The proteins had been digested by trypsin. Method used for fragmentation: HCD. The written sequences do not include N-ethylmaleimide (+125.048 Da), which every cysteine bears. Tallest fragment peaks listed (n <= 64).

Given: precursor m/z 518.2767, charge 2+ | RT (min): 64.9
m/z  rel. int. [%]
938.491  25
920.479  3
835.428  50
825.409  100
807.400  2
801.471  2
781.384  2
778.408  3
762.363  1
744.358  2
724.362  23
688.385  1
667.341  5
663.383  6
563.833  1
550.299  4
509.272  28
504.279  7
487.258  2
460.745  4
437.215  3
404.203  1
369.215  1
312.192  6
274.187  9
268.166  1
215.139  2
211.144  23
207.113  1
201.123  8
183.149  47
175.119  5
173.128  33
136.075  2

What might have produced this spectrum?
1) TVGDLLFDR (99%)

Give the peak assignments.
a(2) at 173.128, y(1) at 175.119, b(2) at 201.123, y(3) at 437.215, precursor-H2O++ at 509.272, y(4) at 550.299, y(5) at 663.383, y(6) at 778.408, y(7) at 835.428

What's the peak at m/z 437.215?
Identity of m/z 437.215: y(3) - the last 3 residues (FDR), charge 1+.